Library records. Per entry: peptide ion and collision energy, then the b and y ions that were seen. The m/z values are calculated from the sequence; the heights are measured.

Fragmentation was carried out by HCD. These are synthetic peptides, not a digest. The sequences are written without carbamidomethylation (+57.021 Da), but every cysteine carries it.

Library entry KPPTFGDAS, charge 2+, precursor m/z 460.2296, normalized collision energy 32
743.372=100% [b7]
106.050=92% [y1]
814.409=36% [b8]
177.087=23% [y2]
226.155=23% [b2]
424.255=15% [b4]
628.345=13% [b6]
571.324=12% [b5]
597.251=5% [y6]
372.190=4% [b7++]
791.357=4% [y8]
314.676=3% [b6++]
694.304=3% [y7]
323.208=2% [b3]
496.204=2% [y5]

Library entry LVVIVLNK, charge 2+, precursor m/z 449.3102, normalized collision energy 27
685.461=100% [y6]
213.160=73% [b2]
586.392=32% [y5]
473.308=28% [y4]
312.228=22% [b3]
374.240=18% [y3]
261.156=17% [y2]
784.529=9% [y7]
425.312=6% [b4]
343.234=3% [y6++]
147.113=2% [y1]
524.381=1% [b5]

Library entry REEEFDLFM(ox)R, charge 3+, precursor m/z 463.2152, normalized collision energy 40
544.236=100% [b4]
806.332=60% [b6]
415.194=49% [b3]
469.223=41% [y3]
175.119=35% [y1]
322.154=18% [y2]
286.151=16% [b2]
691.305=14% [b5]
582.307=13% [y4]
697.334=8% [y5]
235.115=5% [y3++]
919.416=1% [b7]

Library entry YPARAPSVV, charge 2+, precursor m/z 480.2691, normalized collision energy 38
796.468=100% [y8]
699.415=62% [y7]
743.383=57% [b7]
118.086=54% [y1]
488.262=20% [b4]
217.155=14% [y2]
559.299=13% [b5]
842.452=13% [b8]
401.239=8% [y4]
628.378=8% [y6]
261.123=7% [b2]
398.737=7% [y8++]
372.195=4% [b7++]
472.277=3% [y5]
280.153=2% [b5++]
328.679=2% [b6++]
332.160=2% [b3]
656.352=2% [b6]

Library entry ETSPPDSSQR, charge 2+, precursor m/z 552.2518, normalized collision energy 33
393.691=100% [y7++]
689.321=70% [y6]
786.374=35% [y7]
345.164=16% [y6++]
873.406=16% [y8]
477.242=14% [y4]
592.269=11% [y5]
175.119=3% [y1]
231.098=3% [b2]
390.210=3% [y3]
437.207=3% [y8++]
974.454=1% [y9]

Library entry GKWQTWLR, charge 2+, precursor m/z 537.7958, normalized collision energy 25
889.468=100% [y6]
186.124=57% [b2]
703.389=39% [y5]
575.330=27% [y4]
372.203=15% [b3]
445.238=12% [y6++]
175.119=10% [y1]
474.282=9% [y3]
509.285=9% [y7++]
288.203=5% [y2]
500.262=5% [b4]
900.473=4% [b7]
601.309=3% [b5]
787.389=2% [b6]